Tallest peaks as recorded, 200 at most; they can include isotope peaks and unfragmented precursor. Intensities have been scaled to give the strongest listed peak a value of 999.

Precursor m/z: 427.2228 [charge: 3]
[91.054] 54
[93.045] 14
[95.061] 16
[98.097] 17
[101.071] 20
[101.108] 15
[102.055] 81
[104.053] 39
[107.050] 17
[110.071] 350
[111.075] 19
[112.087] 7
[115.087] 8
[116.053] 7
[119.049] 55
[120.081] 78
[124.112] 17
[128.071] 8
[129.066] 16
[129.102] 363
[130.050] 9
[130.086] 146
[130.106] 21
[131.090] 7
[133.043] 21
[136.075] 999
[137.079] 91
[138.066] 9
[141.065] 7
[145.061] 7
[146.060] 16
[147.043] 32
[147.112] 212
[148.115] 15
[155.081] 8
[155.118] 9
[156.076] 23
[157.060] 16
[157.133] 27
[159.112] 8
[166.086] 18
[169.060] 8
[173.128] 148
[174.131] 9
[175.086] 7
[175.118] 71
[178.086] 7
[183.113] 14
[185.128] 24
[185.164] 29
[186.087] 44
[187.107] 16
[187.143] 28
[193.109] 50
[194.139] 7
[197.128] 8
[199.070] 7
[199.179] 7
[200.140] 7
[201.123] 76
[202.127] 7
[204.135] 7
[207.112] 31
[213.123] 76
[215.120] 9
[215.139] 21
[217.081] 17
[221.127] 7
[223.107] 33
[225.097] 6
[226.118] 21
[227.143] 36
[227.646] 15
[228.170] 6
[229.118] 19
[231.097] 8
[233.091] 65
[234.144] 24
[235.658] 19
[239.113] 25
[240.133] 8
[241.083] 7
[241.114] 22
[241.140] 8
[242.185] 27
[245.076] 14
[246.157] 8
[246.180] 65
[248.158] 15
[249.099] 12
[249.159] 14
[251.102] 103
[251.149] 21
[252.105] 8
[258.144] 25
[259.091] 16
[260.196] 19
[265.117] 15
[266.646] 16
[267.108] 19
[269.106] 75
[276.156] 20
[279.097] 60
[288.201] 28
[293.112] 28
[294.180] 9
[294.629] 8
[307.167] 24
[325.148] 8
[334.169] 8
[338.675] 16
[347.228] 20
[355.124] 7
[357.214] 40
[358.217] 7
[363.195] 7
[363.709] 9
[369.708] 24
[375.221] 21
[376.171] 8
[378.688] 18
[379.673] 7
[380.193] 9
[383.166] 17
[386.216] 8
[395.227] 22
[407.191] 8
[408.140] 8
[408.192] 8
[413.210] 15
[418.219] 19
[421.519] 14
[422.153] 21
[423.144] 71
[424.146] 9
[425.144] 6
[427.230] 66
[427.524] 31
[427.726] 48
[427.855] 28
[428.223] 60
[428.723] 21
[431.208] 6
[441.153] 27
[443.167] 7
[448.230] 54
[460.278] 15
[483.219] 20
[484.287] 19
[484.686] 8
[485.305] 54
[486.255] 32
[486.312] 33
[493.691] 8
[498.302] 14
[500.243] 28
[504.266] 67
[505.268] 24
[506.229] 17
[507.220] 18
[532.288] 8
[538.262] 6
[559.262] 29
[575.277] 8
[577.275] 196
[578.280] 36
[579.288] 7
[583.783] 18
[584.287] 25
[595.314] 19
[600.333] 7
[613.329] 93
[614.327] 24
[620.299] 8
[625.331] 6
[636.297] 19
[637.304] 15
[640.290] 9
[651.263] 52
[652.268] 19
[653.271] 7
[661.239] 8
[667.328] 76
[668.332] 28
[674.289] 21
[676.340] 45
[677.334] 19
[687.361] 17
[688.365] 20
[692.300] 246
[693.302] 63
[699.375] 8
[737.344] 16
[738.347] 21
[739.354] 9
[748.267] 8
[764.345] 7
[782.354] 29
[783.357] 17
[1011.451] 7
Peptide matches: {"LKGQADYEEVK": "99%"}
Precursor error: +0.8 ppm; Organism: Homo sapiens; Neutral mass: 1278.647 Da
Explained peaks: 101.071 is Q immonium; 101.108 is K immonium; 102.055 is E immonium; 129.102 is y(1)-H2O; 130.086 is y(1)-NH3; 130.106 is y(1)-H2O+i; 131.090 is y(1)-NH3+i; 136.075 is Y immonium; 137.079 is Y immonium+i; 147.112 is y(1); 148.115 is y(1)+i; 228.170 is y(2)-H2O; 241.140 is b(5)-NH3^2; 242.185 is b(2); 246.180 is y(2); 307.167 is b(6)^2; 334.169 is y(5)^2; 357.214 is y(3)-H2O; 358.217 is y(3)-H2O+i; 375.221 is y(3); 383.166 is y(6)-NH3^2; 408.140 is int DYE; 422.153 is int YEE; 486.255 is y(4)-H2O; 498.302 is b(5); 504.266 is y(4); 505.268 is y(4)+i; 575.277 is y(10)-NH3^2; 583.783 is y(10)^2; 584.287 is y(10)^2+i; 595.314 is b(6)-H2O; 613.329 is b(6); 614.327 is b(6)+i; 667.328 is y(5); 668.332 is y(5)+i; 764.345 is y(6)-H2O; 782.354 is y(6); 783.357 is y(6)+i

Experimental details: The origin of the sample is Homo sapiens. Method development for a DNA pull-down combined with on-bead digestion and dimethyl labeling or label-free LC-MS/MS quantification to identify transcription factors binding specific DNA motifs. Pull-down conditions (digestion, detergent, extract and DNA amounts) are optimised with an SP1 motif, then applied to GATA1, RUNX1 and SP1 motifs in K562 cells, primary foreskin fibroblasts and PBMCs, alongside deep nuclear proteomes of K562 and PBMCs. For digestion, trypsin was used. The technique used to fragment the peptides was HCD.